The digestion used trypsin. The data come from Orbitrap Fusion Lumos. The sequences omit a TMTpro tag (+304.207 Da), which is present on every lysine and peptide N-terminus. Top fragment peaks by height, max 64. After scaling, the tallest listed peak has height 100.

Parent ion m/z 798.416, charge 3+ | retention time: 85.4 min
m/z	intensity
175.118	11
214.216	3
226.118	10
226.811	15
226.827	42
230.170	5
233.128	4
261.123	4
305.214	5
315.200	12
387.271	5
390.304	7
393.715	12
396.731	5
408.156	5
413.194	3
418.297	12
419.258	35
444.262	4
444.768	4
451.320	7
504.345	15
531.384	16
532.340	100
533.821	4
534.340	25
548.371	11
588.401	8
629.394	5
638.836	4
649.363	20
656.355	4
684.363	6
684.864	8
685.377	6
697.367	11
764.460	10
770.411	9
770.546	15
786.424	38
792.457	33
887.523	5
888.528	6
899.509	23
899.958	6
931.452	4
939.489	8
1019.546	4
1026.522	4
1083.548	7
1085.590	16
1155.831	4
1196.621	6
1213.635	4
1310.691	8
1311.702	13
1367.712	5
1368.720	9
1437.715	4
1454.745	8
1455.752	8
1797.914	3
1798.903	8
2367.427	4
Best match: NIPYM(ox)SGPQWLHDFVLR
ID confidence: 99%
Mods: oxidation on M5; Theoretical neutral mass: 2392.2323 Da; Backbone bonds with an ion: 15 of 16; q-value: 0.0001
Marked peaks:
mz,ion
175.118,y1
387.271,y3
534.340,y4
649.363,y5
786.424,y6
393.715,y6 2+
899.509,y7
1085.590,y8
1213.635,y9
1310.691,y10
1367.712,y11
684.363,y11 2+
1454.745,y12
931.452,y15 2+
419.258,b1
532.340,b2
629.394,b3
792.457,b4
939.489,b5
1026.522,b6
1083.548,b7
1196.621,y9-NH3
1437.715,y12-NH3
1797.914,y15-CH4SO
1019.546,b7-CH4SO
504.345,a2
764.460,a4
226.118,int(PQ)
233.128,int(PY-CO)
261.123,int(PY)
408.156,int(PYM(ox))
305.214,whole tag
684.864,y11 2+ isotope
1455.752,y12 isotope